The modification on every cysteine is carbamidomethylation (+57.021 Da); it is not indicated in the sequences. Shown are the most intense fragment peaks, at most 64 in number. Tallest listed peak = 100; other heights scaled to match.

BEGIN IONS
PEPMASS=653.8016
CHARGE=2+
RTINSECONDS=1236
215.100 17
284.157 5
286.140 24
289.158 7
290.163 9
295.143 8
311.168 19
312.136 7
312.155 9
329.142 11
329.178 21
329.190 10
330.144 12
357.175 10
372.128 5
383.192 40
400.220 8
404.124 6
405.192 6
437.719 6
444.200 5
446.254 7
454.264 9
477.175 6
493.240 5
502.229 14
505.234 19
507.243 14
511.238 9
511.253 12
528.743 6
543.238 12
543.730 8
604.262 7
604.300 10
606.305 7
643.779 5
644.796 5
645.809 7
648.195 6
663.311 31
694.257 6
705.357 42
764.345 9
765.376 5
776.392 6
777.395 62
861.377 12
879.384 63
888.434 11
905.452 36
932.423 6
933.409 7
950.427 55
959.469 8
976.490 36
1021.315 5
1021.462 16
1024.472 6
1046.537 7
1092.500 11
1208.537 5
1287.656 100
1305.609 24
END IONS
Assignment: VDAAADTGCDAIK
Probability correct: 0.99
Molecular formula: C52H87N15O22S; Calculated monoisotopic mass: 1305.5871 Da; Error: +1.2 ppm; Bonds covered: 8 of 12; Termini: one end was not made by the enzyme
Annotated peaks:
446.254: y4
663.311: y6
879.384: y8
950.427: y9
1021.462: y10
511.238: y10^2+
1092.500: y11
604.262: y12^2+
215.100: b2
286.140: b3
357.175: b4
543.238: b6
861.377: y8-18
932.423: y9-18
933.409: y9-17
502.229: y10-18^2+
329.178: a4
644.796: parent-18^2+
329.142: internal DAAA
404.124: internal GCDA

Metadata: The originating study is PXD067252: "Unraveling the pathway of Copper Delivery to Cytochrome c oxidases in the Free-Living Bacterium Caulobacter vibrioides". The sample was taken from Caulobacter vibrioides NA1000. Sample details: strain: NA1000; material: whole cells. For digestion, trypsin was used. The instrument in this experiment was timsTOF Pro.